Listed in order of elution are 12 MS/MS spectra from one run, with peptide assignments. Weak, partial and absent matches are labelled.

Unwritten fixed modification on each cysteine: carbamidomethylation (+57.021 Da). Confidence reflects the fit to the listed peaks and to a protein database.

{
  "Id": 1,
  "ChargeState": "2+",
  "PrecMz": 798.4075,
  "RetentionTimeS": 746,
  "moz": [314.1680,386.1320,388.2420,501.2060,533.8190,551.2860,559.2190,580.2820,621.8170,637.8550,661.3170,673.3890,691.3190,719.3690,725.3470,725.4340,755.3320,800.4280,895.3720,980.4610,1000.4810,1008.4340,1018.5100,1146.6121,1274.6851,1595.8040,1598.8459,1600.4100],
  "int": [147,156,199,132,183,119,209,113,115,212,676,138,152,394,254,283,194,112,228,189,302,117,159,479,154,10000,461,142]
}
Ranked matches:
1. SAYKEEYHALEKK	90%
Peak annotations:
  1595.8040 precursor
  661.3170 b11++
  719.3690 y11++
  725.4340 y6
  725.3470 b12++
  1274.6851 y10
  1008.4340 b8

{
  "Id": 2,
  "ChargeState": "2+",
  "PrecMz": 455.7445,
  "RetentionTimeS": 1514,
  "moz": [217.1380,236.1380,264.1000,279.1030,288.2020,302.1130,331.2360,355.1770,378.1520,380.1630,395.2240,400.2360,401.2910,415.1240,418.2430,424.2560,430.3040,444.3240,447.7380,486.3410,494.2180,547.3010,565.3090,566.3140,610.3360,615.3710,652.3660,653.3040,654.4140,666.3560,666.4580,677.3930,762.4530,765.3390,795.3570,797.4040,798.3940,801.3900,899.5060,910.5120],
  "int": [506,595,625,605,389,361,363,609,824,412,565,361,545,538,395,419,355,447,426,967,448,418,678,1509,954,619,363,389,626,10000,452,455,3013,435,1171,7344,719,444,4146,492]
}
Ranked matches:
1. IMTYNIR	90%
Peak annotations:
  666.3560 y5
  797.4040 y6
  565.3090 y4
  217.1380 a2
  547.3010 y4-H2O
  288.2020 y2

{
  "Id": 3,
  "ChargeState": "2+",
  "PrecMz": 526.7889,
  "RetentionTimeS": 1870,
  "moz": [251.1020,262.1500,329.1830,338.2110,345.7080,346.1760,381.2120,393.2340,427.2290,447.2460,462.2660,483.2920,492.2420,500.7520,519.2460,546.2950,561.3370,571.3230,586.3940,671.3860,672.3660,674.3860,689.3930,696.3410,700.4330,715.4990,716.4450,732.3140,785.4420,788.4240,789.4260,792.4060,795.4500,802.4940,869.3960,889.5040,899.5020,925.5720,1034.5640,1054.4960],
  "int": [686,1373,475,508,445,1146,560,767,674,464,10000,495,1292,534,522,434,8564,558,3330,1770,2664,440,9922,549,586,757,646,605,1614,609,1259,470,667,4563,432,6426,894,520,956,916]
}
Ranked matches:
1. YSLQVSISR	99%
Peak annotations:
  462.2660 y4
  689.3930 y6
  561.3370 y5
  889.5040 y8
  672.3660 y6-NH3
  671.3860 y6-H2O
  785.4420 y7-NH3
  262.1500 y2
  492.2420 b4
  346.1760 b3-H2O
  393.2340 y7-NH3++
  251.1020 b2
  329.1830 int(SLQ)

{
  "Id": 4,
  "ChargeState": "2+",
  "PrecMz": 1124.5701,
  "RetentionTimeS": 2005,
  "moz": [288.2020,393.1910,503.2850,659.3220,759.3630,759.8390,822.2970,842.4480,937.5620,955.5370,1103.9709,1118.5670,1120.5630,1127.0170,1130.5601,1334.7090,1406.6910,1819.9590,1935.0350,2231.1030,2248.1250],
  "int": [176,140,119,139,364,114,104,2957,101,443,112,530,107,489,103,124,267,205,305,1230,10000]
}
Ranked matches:
1. NNSITQTGTNVYLPQNSQLR	90%
Peak annotations:
  2248.1250 precursor
  842.4480 y7
  955.5370 y8
  759.3630 b7
  1406.6910 b13
  1819.9590 y16
  288.2020 y2
  503.2850 y4
  1130.5601 b11

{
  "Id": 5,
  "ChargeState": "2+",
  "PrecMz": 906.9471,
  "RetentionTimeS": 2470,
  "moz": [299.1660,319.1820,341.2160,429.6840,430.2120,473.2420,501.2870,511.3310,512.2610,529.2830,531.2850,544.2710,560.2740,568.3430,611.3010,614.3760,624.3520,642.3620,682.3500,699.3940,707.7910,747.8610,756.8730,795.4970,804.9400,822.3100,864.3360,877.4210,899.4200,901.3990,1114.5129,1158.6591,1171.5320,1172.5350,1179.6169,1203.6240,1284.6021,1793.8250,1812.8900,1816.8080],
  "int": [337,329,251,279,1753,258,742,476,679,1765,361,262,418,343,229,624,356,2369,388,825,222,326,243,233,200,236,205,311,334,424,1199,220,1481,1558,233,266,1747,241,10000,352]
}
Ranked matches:
1. MGLQVLGPDVNESYYK	90%
Peak annotations:
  1812.8900 precursor
  642.3620 b6
  529.2830 b5
  430.2120 b4
  1284.6021 y11
  1172.5350 y10 isotope
  1171.5320 y10
  1114.5129 y9
  699.3940 b7
  501.2870 a5
  512.2610 b5-NH3
  614.3760 a6
  560.2740 y4
  624.3520 b6-H2O
  747.8610 y13-NH3++
  473.2420 y3

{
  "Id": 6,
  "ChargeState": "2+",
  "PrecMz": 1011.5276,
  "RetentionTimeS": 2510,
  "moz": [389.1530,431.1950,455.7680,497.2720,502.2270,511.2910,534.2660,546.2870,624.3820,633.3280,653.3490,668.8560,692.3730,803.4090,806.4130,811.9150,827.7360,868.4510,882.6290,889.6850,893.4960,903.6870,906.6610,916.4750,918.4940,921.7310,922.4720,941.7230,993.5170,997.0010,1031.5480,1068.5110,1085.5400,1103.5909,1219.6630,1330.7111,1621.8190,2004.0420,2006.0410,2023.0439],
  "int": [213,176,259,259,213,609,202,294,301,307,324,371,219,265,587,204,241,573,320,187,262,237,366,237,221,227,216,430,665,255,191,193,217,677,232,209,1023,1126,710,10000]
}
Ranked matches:
1. VSTIYQNIGVCYLHLNK	90%
Peak annotations:
  1621.8190 y13
  1103.5909 y9
  511.2910 y4
  806.4130 b7
  624.3820 y5
  546.2870 b5-H2O
  918.4940 y15++
  692.3730 b6
  1330.7111 y11

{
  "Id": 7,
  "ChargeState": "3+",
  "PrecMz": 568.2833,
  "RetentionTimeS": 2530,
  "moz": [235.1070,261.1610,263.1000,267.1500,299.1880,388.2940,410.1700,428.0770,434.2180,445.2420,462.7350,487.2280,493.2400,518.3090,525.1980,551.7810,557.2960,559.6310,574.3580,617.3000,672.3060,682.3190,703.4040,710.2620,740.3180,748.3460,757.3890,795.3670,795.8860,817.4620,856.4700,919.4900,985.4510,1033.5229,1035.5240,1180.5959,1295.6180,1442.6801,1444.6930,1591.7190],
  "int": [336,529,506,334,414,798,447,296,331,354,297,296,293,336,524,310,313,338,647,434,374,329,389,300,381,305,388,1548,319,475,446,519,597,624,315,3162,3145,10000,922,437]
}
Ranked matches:
1. LFFDFDTNEGEKIK	99%
Peak annotations:
  1442.6801 y12
  1180.5959 y10
  1295.6180 y11
  388.2940 y3
  574.3580 y5
  1033.5229 y9
  261.1610 b2
  525.1980 int(FDFD)
  410.1700 int(FFD)
  703.4040 y6

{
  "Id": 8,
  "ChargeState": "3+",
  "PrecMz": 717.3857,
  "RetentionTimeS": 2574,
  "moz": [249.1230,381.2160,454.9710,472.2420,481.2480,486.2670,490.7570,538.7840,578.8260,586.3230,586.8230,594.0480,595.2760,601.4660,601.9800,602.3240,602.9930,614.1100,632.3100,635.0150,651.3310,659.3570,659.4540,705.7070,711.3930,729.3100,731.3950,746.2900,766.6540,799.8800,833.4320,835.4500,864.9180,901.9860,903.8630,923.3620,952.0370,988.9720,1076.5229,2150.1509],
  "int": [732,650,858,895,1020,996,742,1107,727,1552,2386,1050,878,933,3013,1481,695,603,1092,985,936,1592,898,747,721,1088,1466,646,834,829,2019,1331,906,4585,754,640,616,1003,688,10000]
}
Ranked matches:
1. TFVPHFHIPLQSGSNDILK	90%
Peak annotations:
  901.9860 y16++
  833.4320 y8
  659.3570 b11++
  586.3230 y11++
  731.3950 b13++
  538.7840 b9++
  481.2480 y9++
  472.2420 y9-H2O++
  249.1230 b2
  711.3930 y13++

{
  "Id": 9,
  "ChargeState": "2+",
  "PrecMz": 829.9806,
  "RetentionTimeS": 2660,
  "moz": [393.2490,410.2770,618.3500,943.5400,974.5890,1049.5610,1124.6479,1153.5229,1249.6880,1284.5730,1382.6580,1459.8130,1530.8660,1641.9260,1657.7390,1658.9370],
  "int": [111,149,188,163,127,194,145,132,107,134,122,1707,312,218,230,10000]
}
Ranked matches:
1. KAPITVANFVTLAEGK	90%
Peak annotations:
  1459.8130 y14
  1530.8660 y15
  1049.5610 y10
  618.3500 y6
  410.2770 b4
  1124.6479 b11-H2O
  393.2490 b4-NH3
  1249.6880 y12

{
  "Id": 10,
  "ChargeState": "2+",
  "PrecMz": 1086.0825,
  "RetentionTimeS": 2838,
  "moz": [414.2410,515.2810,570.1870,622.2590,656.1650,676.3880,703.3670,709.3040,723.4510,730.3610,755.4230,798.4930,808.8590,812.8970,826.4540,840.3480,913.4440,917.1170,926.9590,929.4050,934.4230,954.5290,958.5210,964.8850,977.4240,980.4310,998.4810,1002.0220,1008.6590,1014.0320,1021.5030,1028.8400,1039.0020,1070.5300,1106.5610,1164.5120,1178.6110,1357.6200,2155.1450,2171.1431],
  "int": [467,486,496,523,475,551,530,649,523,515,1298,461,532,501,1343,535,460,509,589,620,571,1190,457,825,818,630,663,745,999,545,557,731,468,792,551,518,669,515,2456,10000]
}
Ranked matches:
1. LVDEVFMGNVIQAGVGQAPAR	90%
Peak annotations:
  2171.1431 precursor
  826.4540 y9
  755.4230 y8
  954.5290 y10
  703.3670 b6
  414.2410 y4

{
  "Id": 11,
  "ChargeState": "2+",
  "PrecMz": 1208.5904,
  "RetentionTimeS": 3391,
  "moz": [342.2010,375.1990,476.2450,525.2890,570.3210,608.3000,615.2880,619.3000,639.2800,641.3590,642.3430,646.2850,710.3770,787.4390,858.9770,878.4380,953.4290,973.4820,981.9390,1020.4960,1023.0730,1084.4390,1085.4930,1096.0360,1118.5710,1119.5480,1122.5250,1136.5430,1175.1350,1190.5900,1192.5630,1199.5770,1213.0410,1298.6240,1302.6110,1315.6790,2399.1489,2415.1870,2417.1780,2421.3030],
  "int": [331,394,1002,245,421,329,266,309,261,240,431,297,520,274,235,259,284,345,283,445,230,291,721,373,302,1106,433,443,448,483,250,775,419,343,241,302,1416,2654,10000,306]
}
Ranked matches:
1. IDLLDASQYVTIMNEAYTNGGK	90%
Peak annotations:
  476.2450 y5
  1199.5770 precursor-H2O++
  710.3770 b7-H2O
  570.3210 b5
  375.1990 y4
  1298.6240 y12
  342.2010 b3
  1118.5710 b10
  1315.6790 b12-NH3
  953.4290 y9
  641.3590 b6

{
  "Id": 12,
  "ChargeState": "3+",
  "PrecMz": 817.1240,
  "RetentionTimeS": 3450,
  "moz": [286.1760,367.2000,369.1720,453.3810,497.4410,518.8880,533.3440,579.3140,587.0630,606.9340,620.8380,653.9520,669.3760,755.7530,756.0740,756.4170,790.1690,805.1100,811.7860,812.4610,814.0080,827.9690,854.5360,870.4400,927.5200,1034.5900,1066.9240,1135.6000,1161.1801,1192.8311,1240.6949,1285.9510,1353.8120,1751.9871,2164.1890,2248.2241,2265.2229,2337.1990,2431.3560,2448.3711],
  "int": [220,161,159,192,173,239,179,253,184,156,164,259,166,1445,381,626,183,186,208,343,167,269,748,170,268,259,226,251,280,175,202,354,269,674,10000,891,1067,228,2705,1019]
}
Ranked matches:
1. LATPDVTVADLIGDVDPIKAANLK	60%
Peak annotations:
  2164.1890 y21
  755.7530 y22+++
  2265.2229 y22
  2248.2241 y22-NH3
  854.5360 y8
  1751.9871 y17
  579.3140 b6-H2O
  286.1760 b3
  1240.6949 y12
  620.8380 y12++

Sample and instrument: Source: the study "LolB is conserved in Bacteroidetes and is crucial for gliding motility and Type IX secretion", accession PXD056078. Sample species: Flavobacterium johnsoniae. Protease: trypsin. Which instrument? timsTOF Pro.